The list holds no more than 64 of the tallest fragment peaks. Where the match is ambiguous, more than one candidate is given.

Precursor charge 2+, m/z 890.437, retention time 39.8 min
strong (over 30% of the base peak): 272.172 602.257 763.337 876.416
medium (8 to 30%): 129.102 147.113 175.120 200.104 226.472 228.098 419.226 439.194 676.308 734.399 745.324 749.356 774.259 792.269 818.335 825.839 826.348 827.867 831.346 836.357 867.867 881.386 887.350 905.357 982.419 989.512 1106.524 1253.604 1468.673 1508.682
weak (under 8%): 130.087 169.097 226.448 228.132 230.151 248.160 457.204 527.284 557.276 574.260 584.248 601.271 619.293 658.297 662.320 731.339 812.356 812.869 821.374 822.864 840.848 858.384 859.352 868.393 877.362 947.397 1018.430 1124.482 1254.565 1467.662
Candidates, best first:
  GAALDVFENEPHIDPR | probable, 90%
Elemental formula: C78H118N22O26
Theoretical neutral mass: 1778.8588 Da
Backbone bonds with an ion: 7 of 15
Stretches of unproven order: G1-A3, D5-V6, E8-E10, P11-D14
What each peak is: y1 at 175.12 | b3 at 200.10 | y2 at 272.17 | b6 at 527.28 | y6 at 734.40 | y9 at 1106.52 | y10 at 1253.60 | y12 at 1467.66 | y12 13C at 1468.67 | b14 at 1508.68

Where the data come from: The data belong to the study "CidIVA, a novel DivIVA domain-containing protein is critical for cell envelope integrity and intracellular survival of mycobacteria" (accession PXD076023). Sample conditions: organism: Mycobacterium smegmatis; material: cell lysate immunoprecipitate; treatment: anti-FLAG pull-down; time: 12 h growth. Digestion protease: trypsin. For these measurements the instrument was orbitrap and fragmentation was done by HCD.